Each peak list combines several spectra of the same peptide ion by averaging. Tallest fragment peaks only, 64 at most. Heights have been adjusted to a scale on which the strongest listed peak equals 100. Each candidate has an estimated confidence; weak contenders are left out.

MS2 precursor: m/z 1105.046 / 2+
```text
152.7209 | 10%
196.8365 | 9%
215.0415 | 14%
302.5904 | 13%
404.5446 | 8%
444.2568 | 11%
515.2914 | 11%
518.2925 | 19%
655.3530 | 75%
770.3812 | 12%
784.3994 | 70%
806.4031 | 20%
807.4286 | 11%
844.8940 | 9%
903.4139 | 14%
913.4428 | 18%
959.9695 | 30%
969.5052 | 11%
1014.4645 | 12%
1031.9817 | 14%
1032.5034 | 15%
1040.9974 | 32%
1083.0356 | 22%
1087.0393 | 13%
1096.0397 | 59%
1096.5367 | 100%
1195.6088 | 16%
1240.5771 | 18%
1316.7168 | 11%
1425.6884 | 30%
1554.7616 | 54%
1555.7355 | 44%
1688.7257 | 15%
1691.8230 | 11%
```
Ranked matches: {"TVSRAPGDETPEKADHGGISGK": "99%"}
Modified residues: none
Chemical formula: C91H149N29O35
Calculated monoisotopic mass: 2208.0771 Da
Explained intensity: 70%
From protein: Uncharacterized tRNA/rRNA methyltransferase YfiF (yfiF, P0AGJ5)
Stretches of unproven order: T1-R4, P6-D8, P11-E12, K13-A14, S20-G21
Assignments:
- y6, 518.2925
- y7, 655.3530
- y8, 770.3812
- y10, 969.5052
- y12, 1195.6088
- y14, 1425.6884
- b4, 444.2568
- b5, 515.2914
- b8, 784.3994
- b9, 913.4428
- b10, 1014.4645
- b12, 1240.5771
- b15, 1554.7616
- b16, 1691.8230
- b18++, 903.4139
- b19++, 959.9695
- b21++, 1031.9817
- parent-H2O++, 1096.0397
- parent-NH3++, 1096.5367

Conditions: Taxon: Escherichia coli. The fragments were produced by HCD.